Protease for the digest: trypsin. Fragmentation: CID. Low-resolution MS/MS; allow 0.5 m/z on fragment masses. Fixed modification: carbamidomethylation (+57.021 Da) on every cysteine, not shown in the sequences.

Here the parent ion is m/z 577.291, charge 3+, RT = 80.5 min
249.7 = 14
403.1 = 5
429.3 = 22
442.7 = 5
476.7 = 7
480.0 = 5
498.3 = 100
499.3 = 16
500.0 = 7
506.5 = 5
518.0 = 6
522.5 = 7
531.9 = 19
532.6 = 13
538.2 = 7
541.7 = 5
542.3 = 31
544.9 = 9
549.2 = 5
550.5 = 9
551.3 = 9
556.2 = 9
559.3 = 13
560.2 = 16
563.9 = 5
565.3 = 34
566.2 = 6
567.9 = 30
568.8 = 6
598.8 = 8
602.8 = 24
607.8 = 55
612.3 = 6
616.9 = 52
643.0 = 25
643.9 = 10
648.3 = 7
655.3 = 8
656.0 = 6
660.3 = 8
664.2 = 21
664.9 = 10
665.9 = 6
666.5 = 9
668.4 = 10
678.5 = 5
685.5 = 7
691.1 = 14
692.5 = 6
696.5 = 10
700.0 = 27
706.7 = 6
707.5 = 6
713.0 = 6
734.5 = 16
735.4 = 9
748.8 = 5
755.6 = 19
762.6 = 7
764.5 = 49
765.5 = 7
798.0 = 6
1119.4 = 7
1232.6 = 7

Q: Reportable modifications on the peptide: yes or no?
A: No, nothing to report.

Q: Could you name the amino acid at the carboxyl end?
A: The residue is arginine (R).

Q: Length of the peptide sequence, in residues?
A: Number of residues: 16.

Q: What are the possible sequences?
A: SDEADEEKGTGIPLLR (0.99)

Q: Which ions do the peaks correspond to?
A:
y(4)++: 249.7
b(4)+: 403.1
y(4)+: 498.3
y(4)+ isotope: 499.3
b(5)+: 518.0
b(10)++: 531.9
y(10)++: 542.3
b(11)++: 560.2
b(12)-H2O++: 607.8
b(12)++: 616.9
y(12)++: 664.2
y(6)+: 668.4
y(13)-H2O++: 691.1
y(13)++: 700.0
y(14)-H2O++: 755.6
y(14)++: 764.5
b(11)+: 1119.4
b(12)+: 1232.6

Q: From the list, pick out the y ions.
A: y4, y6, y10, y12, y13 and y14.

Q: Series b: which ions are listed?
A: b4, b5, b10, b11 and b12.

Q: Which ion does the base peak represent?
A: The m/z 498.3 peak is y(4)+, meaning the last 4 residues (PLLR), charge 1+.